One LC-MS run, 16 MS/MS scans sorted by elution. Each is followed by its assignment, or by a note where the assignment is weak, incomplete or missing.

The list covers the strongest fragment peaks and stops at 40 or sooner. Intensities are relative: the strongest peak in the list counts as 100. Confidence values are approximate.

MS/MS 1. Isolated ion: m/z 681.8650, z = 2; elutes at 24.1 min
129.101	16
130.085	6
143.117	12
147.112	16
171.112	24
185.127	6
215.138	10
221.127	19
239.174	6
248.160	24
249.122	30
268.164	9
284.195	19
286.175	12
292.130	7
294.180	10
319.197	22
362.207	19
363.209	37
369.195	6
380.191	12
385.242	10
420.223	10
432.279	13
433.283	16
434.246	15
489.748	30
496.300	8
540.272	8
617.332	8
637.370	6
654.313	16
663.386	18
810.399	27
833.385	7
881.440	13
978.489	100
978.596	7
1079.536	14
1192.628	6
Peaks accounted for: y1 +K at 147.11 | y5 at 654.31 | y7 +GV at 810.40 | y8 +A at 881.44 | y9 +P at 978.49 | y9++ at 489.75 | y10 +T at 1079.54 | y10++ at 540.27 | y11 +L at 1192.63 | b2 +VA at 171.11 | b3 +L at 284.20 | b4 +T at 385.24 | y1-H2O at 129.10 | y1-NH3 at 130.09 | y3-H2O at 420.22 | a2 at 143.12 | internal-AL at 185.13 | internal-LT at 215.14 | internal-ALT-H2O at 268.16 | internal-ALT at 286.18 | internal-M(diox)K at 292.13
Candidate: VALTPAGVSEM(diox)KK
Confidence: fairly high, 85%
Calculated mass: 1361.7225 Da | Mass error: -5.1 ppm | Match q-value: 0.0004

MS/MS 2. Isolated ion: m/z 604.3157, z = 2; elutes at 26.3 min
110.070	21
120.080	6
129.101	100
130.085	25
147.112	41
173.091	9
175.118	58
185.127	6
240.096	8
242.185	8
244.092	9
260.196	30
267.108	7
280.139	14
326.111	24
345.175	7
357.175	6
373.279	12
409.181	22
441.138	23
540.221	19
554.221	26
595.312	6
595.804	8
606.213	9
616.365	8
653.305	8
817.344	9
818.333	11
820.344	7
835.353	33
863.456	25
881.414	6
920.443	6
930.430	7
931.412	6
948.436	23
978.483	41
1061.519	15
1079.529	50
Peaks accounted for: y1 +K at 147.11 | y2 +L at 260.20 | y3 +I at 373.28 | y5 +NE at 616.37 | y7 +GW(kyn) at 863.46 | y8 +D at 978.48 | y9 +T at 1079.53 | b3 +KTD at 345.18 | b7 at 835.35 | b8 +I at 948.44 | b9 +L at 1061.52 | y1-H2O at 129.10 | y1-NH3 at 130.09 | y2-H2O at 242.19 | b7-H2O at 817.34 | b7-NH3 at 818.33 | b8-H2O at 930.43 | b8-NH3 at 931.41 | a8 at 920.44 | precursor-H2O++ at 595.31 | precursor-NH3++ at 595.80 | internal-NE at 244.09 | internal-NEI at 357.18
Candidate: KTDGW(kyn)NEILK
Confidence: fairly high, 85%
Calculated mass: 1206.6245 Da | Mass error: -6.3 ppm | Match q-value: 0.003

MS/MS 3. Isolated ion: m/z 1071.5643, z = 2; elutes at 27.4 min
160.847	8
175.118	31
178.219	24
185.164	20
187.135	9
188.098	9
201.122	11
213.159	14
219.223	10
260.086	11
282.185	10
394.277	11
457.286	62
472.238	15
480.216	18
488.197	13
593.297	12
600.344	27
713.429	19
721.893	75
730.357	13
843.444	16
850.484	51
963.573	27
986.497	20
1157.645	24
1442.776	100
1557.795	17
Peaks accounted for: y1 +R at 175.12 | y4 +PGK at 457.29 | y5 +E(me) at 600.34 | y6 +L at 713.43 | y7 +H at 850.48 | y8 +I at 963.57 | y10 +GH at 1157.65 | y13 +PTS at 1442.78 | y13++ at 721.89 | y14 +D at 1557.80 | b2 +VI at 213.16 | b5 +SGD at 472.24 | a2 at 185.16 | internal-IS at 201.12 | internal-SGD at 260.09 | internal-PTSGH at 480.22 | internal-PTSGHI at 593.30
Candidate: VISGDIDPTSGHIHLE(me)PGKR
Confidence: fairly high, 90%
Calculated mass: 2141.1229 Da | Mass error: -4.1 ppm | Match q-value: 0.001

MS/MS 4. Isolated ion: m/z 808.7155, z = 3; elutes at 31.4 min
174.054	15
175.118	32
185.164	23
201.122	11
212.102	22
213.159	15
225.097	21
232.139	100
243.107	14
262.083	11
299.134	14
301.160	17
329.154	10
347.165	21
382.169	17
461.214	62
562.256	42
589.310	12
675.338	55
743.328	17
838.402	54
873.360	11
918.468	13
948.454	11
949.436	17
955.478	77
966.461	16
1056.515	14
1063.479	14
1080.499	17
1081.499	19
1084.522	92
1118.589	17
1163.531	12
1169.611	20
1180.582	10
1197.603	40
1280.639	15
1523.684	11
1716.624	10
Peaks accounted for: y1 +R at 175.12 | y2 +G at 232.14 | y3 +N(deam) at 347.17 | y5 +TN at 562.26 | y6 +L at 675.34 | y7 +Y at 838.40 | y8 +Q at 966.46 | y9 +N at 1080.50 | b2 +IV at 213.16 | b8 at 955.48 | b9 +E at 1084.52 | b10 +L at 1197.60 | y3-H2O at 329.15 | y8-H2O at 948.45 | y8-NH3 at 949.44 | y9-NH3 at 1063.48 | y10-CH4SO at 1163.53 | b10-NH3 at 1180.58 | b11-CH4SO at 1280.64 | a2 at 185.16 | a10 at 1169.61 | internal-NQ at 243.11 | internal-M(ox)N at 262.08 | y9 M+1 at 1081.50
Candidate: IVLRDENDELM(ox)NQYLTNN(deam)GR
Confidence: high, 98%
Calculated mass: 2423.1387 Da | Mass error: -5.8 ppm | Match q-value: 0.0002

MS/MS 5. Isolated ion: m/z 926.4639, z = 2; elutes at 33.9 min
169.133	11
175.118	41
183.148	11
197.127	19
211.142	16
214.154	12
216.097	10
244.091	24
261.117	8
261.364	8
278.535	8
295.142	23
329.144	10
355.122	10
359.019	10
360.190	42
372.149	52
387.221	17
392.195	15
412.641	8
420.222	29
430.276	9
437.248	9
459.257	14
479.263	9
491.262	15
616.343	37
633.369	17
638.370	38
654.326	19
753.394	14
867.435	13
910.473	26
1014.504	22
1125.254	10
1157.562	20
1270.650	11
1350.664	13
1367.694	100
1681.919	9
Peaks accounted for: y1 +R at 175.12 | y4 +AAL at 430.28 | y6 +AH at 638.37 | y7 +D at 753.39 | y8 +N at 867.44 | y9 +F at 1014.50 | y10 +E(me) at 1157.56 | y11 +I at 1270.65 | y12 +P at 1367.69 | b2 +NE at 244.09 | b3 +Q at 372.15 | y12-NH3 at 1350.66 | b3-NH3 at 355.12 | a2 at 216.10 | internal-LP-CO at 183.15 | internal-LP at 211.14
Candidate: NEQLPIE(me)FNDAHAALR
Confidence: fairly high, 90%
Calculated mass: 1850.9275 Da | Mass error: -7.7 ppm | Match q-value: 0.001

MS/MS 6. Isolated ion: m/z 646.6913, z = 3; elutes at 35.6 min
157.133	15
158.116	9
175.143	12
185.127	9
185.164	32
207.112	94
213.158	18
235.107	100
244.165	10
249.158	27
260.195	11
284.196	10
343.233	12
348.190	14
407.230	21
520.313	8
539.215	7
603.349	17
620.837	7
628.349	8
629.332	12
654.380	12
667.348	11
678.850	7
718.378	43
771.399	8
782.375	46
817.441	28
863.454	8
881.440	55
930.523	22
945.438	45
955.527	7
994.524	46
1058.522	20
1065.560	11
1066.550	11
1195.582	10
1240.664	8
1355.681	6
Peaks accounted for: y1 +K(me2) at 175.14 | y4 +EWI at 603.35 | y7 +SHK at 955.53 | y10 +GLD at 1240.66 | y10++ at 620.84 | y11 +D at 1355.68 | y13++ +SV at 771.40 | y15++ +AL at 863.45 | b2 +VI at 213.16 | b3 +A at 284.20 | y1-H2O at 157.13 | y1-NH3 at 158.12 | a2 at 185.16
Candidate: VIALSVDGLDSHKEWIK(me2)
Confidence: low, 40%

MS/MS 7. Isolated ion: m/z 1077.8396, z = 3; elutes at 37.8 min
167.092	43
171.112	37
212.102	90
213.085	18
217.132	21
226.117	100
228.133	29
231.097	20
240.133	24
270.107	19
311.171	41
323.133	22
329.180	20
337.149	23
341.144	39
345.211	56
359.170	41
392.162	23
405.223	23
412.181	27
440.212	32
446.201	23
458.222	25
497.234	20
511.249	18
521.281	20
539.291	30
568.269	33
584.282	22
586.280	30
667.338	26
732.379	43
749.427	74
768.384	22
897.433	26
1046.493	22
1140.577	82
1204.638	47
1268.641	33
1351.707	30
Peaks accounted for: y3 +PTK at 345.21 | y4 +H(cam) at 539.29 | y6 +PL at 749.43 | y9 +PFM(ox) at 1140.58 | y11 +GA at 1268.64 | y18++ at 1046.49 | b2 +VA at 171.11 | b3 +G at 228.13 | b4 +T at 329.18 | b5 +E at 458.22 | b7 +AG at 586.28 | y4-H2O at 521.28 | y11-CH4SO at 1204.64 | y12-CH4SO at 1351.71 | b4-H2O at 311.17 | b5-H2O at 440.21 | b6-H2O at 511.25 | b7-H2O at 568.27 | b8-H2O at 667.34 | b9-H2O at 768.38 | b10-H2O at 897.43 | internal-PN at 212.10 | internal-TE-H2O at 213.09 | internal-PQ at 226.12 | internal-TE at 231.10 | internal-PNF at 359.17 | internal-PFM(ox) at 392.16 | internal-PLH(cam) at 405.22 | internal-PNFS at 446.20 | internal-PQPNF at 584.28
Candidate: VAGTEAGVTEPQPNFSAC(cam)FGAPFM(ox)PLH(cam)PTK
Confidence: low, 40%

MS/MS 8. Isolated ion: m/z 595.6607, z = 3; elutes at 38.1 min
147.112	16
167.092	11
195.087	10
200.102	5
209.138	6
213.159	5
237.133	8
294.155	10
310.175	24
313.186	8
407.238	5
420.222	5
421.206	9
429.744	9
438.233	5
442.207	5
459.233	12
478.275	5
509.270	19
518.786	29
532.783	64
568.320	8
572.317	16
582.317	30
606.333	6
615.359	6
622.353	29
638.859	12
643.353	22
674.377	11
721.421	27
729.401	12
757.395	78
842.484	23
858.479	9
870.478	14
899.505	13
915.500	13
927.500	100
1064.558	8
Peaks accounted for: y1 +K at 147.11 | y2 +Y at 310.18 | y3 +Q at 438.23 | y4 +A at 509.27 | y5 +I at 622.35 | y6 +V at 721.42 | y7 +H at 858.48 | y7++ at 429.74 | y8 +G at 915.50 | b3 +(+26)-RFE at 459.23 | b4 +L at 572.32 | b5 +A at 643.35 | b6 +N at 757.40 | b7 +I at 870.48 | b8 +G at 927.50 | b9 +H at 1064.56 | b9++ at 532.78 | b10++ +V at 582.32 | b11++ +I at 638.86 | b12++ +A at 674.38 | y3-H2O at 420.22 | y3-NH3 at 421.21 | b3-NH3 at 442.21 | b13-H2O++ at 729.40 | a5 at 615.36 | a7 at 842.48 | a8 at 899.51 | internal-GH-CO at 167.09 | internal-GH at 195.09 | internal-AQ at 200.10 | internal-HV-CO at 209.14 | internal-VI at 213.16 | internal-HV at 237.13 | internal-GHV at 294.16 | internal-IAQ at 313.19 | internal-IGHV at 407.24
Candidate: (+26)-RFELANIGHVIAQYK
Confidence: fairly high, 85%
Calculated mass: 1783.9733 Da | Mass error: -7.3 ppm | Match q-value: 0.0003

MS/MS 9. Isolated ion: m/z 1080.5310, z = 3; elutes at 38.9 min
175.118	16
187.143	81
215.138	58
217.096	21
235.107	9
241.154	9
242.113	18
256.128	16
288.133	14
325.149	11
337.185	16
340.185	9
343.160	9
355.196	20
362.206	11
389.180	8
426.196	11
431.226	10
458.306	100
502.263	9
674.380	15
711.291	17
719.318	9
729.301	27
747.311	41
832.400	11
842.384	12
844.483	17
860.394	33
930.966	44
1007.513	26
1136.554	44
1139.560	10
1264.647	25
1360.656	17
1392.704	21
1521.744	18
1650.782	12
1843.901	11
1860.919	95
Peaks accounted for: y1 +R at 175.12 | y4 +GLI at 458.31 | y6 +TD at 674.38 | y8 +GL at 844.48 | y9 +M(diox) at 1007.51 | y10 +E at 1136.55 | y11 +K at 1264.65 | y12 +Q at 1392.70 | y13 +E at 1521.74 | y14 +E at 1650.78 | y16 +PL at 1860.92 | y16++ at 930.97 | y25++ at 1360.66 | b2 +TL at 215.14 | b3 +F at 362.21 | y16-NH3 at 1843.90 | b4-H2O at 431.23 | b5-H2O at 502.26 | a2 at 187.14 | internal-FS-H2O at 217.10 | internal-FS at 235.11 | internal-SAP at 256.13 | internal-EIP at 340.19 | internal-PGTS at 343.16
Candidate: TLFSAPGTSTSSEIPLEEQKEM(diox)GLTDGLIR
Confidence: low, 40%

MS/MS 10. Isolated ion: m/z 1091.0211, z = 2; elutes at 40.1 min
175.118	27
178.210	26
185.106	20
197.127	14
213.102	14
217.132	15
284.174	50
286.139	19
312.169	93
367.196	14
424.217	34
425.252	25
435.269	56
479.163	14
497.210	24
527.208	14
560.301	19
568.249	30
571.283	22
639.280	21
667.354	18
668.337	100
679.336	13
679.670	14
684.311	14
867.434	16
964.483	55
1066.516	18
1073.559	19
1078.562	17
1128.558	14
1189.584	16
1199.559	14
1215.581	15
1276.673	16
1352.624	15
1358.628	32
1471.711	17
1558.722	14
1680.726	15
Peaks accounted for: y3 +GYK at 367.20 | y4 +G at 424.22 | y5 +F at 571.28 | y6 +P at 668.34 | y9 +AGA at 867.43 | y10 +P at 964.48 | b2 +(+26)-VW at 312.17 | b3 +I at 425.25 | b5 +NQ at 667.35 | b9-H2O at 1199.56 | a2 at 284.17
Candidate: (+26)-VWINQYHSYPAGAPFGGYK
Confidence: fairly high, 90%
Calculated mass: 2180.0480 Da | Mass error: -9.3 ppm | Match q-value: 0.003

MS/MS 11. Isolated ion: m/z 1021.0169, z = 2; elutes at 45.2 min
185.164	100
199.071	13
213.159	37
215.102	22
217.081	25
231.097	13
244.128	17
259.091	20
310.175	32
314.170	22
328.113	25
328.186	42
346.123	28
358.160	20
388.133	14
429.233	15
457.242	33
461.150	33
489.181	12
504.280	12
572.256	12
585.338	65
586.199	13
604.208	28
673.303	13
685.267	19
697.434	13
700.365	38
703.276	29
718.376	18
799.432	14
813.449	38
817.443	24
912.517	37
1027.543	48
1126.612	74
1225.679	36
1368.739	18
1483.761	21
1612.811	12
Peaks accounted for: y2 +YK at 310.18 | y3 +F at 457.24 | y4 +K at 585.34 | y5 +D at 700.37 | y6 +L at 813.45 | y7 +V at 912.52 | y8 +D at 1027.54 | y9 +V at 1126.61 | y10 +V at 1225.68 | y11 +E(me) at 1368.74 | y12 +D at 1483.76 | y13 +E at 1612.81 | b2 +IV at 213.16 | b3 +D at 328.19 | b4 +T at 429.23 | b6 +ED at 673.30 | a2 at 185.16 | internal-DT-H2O at 199.07 | internal-VD at 215.10 | internal-DT at 217.08 | internal-TE at 231.10 | internal-DK at 244.13 | internal-DE(me) at 259.09 | internal-VVD at 314.17 | internal-DTE-H2O at 328.11 | internal-DTE at 346.12 | internal-DE(me)V at 358.16 | internal-EDE(me) at 388.13 | internal-DTED at 461.15 | internal-TEDE(me) at 489.18 | internal-LDKF at 504.28
Candidate: IVDTEDE(me)VVDVLDKFYK
Confidence: fairly high, 90%
Calculated mass: 2040.0303 Da | Mass error: -5.4 ppm | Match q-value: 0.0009

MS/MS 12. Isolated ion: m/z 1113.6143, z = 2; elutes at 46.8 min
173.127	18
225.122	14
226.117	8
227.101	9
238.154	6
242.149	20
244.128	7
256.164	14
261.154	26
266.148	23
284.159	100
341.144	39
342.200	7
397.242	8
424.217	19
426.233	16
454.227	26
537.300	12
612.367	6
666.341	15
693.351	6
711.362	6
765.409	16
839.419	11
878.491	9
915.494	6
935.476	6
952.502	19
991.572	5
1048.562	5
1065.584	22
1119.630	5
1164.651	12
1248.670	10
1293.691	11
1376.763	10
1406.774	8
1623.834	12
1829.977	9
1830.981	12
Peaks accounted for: y2 +NK at 261.15 | y3 +Y at 424.22 | y4 +L at 537.30 | y5 +E at 666.34 | y6 +V at 765.41 | y7 +I at 878.49 | y8 +L at 991.57 | y9 +Q at 1119.63 | y10 +E at 1248.67 | y11 +K at 1376.76 | y15 at 1829.98 | y15++ at 915.49 | b2 +(ac)-LQ at 284.16 | b3 +I at 397.24 | y2-NH3 at 244.13 | b2-H2O at 266.15 | a2 at 256.16 | internal-PE at 227.10 | internal-QI at 242.15 | internal-PEN at 341.14 | internal-IVE at 342.20 | internal-IPEN at 454.23 | internal-PENIKE at 711.36 | y15 M+1 at 1830.98
Candidate: (ac)-LQIPENIKEQLIVELYNK
Confidence: fairly high, 85%
Calculated mass: 2225.2307 Da | Mass error: -7.5 ppm | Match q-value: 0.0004

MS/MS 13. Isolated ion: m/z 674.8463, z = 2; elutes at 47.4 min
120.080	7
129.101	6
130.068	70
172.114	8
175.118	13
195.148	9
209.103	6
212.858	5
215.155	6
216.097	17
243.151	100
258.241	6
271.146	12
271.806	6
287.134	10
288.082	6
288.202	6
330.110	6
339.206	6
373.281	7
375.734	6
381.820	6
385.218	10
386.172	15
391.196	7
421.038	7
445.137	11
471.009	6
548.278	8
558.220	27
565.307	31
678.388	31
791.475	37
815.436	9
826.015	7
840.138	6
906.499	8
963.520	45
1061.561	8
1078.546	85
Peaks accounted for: y1 +R at 175.12 | y2 +L at 288.20 | y4 +YN at 565.31 | y5 +I at 678.39 | y6 +L at 791.48 | y7 +D at 906.50 | y8 +G at 963.52 | y9 +D at 1078.55 | b2 +(+26)-LM at 271.15 | b3 +D at 386.17 | b5 +GD at 558.22 | y3-NH3 at 385.22 | y4-NH3 at 548.28 | a2 at 243.15 | internal-DGD at 288.08 | internal-IYN at 391.20
Candidate: (+26)-LMDGDLIYNLR
Confidence: fairly high, 85%
Calculated mass: 1347.6857 Da | Mass error: -5.6 ppm | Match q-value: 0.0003

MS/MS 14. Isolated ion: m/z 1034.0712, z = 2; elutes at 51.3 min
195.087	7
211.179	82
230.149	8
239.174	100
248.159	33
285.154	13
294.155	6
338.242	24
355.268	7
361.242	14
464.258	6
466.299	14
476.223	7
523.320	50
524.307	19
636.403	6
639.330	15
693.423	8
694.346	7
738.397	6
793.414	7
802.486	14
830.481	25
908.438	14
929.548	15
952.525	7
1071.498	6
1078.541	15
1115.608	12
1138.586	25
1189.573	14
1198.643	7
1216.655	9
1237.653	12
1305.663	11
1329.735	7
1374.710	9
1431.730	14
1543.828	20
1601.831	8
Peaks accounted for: y2 +TK at 248.16 | y3 +L at 361.24 | y4 +Y at 524.31 | y5 +D at 639.33 | y6 +V at 738.40 | y8 +TL at 952.53 | y10 +GE at 1138.59 | y11 +V at 1237.65 | y12 +H at 1374.71 | y13 +G at 1431.73 | y15 +GI at 1601.83 | b2 +(+26)-VL at 239.17 | b3 +V at 338.24 | b4 +Q at 466.30 | b5 +G at 523.32 | b6 +I at 636.40 | b7 +G at 693.42 | b8 +H at 830.48 | b9 +V at 929.55 | b11 +GE at 1115.61 | b12 +T at 1216.66 | b13 +L at 1329.74 | b15 +VD at 1543.83 | y2-H2O at 230.15 | b12-H2O at 1198.64 | a2 at 211.18 | a8 at 802.49 | internal-GH at 195.09 | internal-VQG at 285.15 | internal-GHV at 294.16
Candidate: (+26)-VLVQGIGHVGETLVDYLTK
Confidence: fairly high, 90%
Calculated mass: 2066.1412 Da | Mass error: -6.5 ppm | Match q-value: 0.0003

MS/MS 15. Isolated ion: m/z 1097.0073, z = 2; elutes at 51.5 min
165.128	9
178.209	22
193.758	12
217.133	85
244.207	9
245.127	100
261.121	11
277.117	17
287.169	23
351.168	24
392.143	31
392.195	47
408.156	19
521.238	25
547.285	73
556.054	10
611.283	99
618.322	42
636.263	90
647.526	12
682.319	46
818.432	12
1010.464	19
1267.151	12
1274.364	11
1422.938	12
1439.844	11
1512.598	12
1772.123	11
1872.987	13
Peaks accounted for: y3 +M(ox)GK at 351.17 | y5 +PY at 611.28 | y6 +A at 682.32 | b2 +(+26)-AF at 245.13 | b3 +F at 392.20 | b4 +E at 521.24 | b5 +D at 636.26 | b8 +LNF at 1010.46 | y3-CH4SO at 287.17 | y5-CH4SO at 547.29 | y6-CH4SO at 618.32 | y8-CH4SO at 818.43 | a2 at 217.13 | internal-PY at 261.12 | internal-FE at 277.12 | internal-FED at 392.14 | internal-PYM(ox) at 408.16
Candidate: (+26)-AFFEDLNFDSVTVAPYM(ox)GK
Confidence: low, 40%

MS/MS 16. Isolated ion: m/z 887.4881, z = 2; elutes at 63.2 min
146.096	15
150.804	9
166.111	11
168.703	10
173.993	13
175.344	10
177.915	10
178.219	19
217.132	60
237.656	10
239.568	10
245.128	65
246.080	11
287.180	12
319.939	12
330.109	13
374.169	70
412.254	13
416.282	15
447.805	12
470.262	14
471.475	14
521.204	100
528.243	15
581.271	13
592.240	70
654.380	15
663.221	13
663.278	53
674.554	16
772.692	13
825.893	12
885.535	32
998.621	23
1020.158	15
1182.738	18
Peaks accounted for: y4 at 416.28 | y9 at 885.54 | y10 +I at 998.62 | y12 +AL at 1182.74 | b2 +(+26)-FA at 245.13 | b3 +E at 374.17 | b4 +M(ox) at 521.20 | b5 +A at 592.24 | b6 +A at 663.28 | b5-CH4SO at 528.24 | a1 at 146.10 | a2 at 217.13
Candidate: (+26)-FAEM(ox)AALIEGVLAAVVK
Confidence: fairly high, 90%
Calculated mass: 1772.9746 Da | Mass error: -7.3 ppm | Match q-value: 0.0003

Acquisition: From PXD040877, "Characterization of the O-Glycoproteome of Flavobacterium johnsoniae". This sample is of Flavobacterium johnsoniae UW101 origin. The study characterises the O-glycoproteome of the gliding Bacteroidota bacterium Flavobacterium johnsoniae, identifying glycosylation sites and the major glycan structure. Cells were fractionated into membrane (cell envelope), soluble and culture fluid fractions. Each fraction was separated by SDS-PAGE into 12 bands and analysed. Sample details: strain: UW101; material: soluble fraction; extract: SDS-PAGE gel bands, trypsin digest. Peptides were produced with trypsin as the protease. Acquisition was done on Orbitrap Fusion Lumos.